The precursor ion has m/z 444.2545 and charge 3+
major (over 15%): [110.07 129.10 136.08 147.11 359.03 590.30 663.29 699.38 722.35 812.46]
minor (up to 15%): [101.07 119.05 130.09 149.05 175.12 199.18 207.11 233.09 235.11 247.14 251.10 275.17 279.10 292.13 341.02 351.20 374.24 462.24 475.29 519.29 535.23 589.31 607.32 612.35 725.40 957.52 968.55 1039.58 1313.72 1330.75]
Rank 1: KYAGVISHTVGAK (0.99)
Modifications: none; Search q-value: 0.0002; Precursor neutral mass: 1329.742 Da; Order taken from the database: K1-Y2, G4-V5, G11-A12
Labelled peaks: immonium Y at 136.08, y1-H2O at 129.10, y7 at 699.38, y8 at 812.46, immonium H at 110.07, y1 at 147.11, y1-NH3 at 130.09, int YA-CO at 207.11, y5 at 475.29, y10 at 968.55, b7-H2O^2+ at 351.20, y6 at 612.35, y11 at 1039.58, y3 at 275.17, p at 1330.75, int YAG at 292.13, y4 at 374.24, b9 at 957.52, b5 at 519.29, int YA at 235.11

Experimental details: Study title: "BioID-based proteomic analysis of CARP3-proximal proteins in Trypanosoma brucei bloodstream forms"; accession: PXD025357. The biological source of the sample is Trypanosoma brucei. Sample details: material: cells; time: bloodstream form. The protein sample was treated with trypsin for digestion. The spectra were recorded on Q Exactive. The software merged each recognised isotope cluster into one peak at charge 1.